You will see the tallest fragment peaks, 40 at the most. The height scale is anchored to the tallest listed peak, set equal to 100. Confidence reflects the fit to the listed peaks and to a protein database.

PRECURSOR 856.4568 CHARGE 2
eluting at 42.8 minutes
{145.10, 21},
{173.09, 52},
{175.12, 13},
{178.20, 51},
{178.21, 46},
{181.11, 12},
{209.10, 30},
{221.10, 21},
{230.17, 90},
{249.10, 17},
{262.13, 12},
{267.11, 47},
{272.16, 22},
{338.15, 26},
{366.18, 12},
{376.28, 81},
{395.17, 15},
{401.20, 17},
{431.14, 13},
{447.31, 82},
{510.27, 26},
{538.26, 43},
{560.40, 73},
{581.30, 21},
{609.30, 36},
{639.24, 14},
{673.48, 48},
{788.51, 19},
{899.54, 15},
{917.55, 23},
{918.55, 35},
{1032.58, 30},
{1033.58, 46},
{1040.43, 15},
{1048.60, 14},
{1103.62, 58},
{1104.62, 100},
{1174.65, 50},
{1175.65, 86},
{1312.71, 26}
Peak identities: {"376.28": "y1", "447.31": "y2", "560.40": "y3", "673.48": "y4", "788.51": "y5", "917.55": "y6", "1032.58": "y7", "1103.62": "y8", "1174.65": "y9", "173.09": "b2", "272.16": "b3", "401.20": "b4", "538.26": "b5", "609.30": "b6", "899.54": "y6-H2O", "145.10": "a2", "510.27": "a5", "581.30": "a6", "181.11": "int. HA-CO", "209.10": "int. HA", "249.10": "int. EH-H2O", "267.11": "int. EH", "338.15": "int. EHA", "366.18": "int. VEH", "395.17": "int. HAAD", "431.14": "int. ADED", "230.17": "whole tag"}
First choice: TAVEHAADEDILAK(+229.16) (confidence 99%)
Modified residues: a TMT 6/10/11-plex tag on K14
Elemental formula: C71[13C]4H123N18[15N]O26
Mass error: -0.0 ppm
Backbone bonds with an ion: 12 of 13
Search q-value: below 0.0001
Protein's organism: Mus musculus
Order taken from the database: T1-A2

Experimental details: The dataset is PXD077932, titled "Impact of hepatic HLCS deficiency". The sample is from Mus musculus. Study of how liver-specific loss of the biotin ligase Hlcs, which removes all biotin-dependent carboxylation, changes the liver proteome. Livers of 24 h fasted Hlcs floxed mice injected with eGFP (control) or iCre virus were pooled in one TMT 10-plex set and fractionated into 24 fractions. Sample conditions: run type: fraction series; material: liver; genotype: Hlcs floxed; time: 24 h fasted; tmt mix: eGFP-injected control and iCre-injected Hlcs liver knockout; fraction: 3. The sample was digested using trypsin. Instrument = Orbitrap Fusion Lumos; fragmentation = HCD.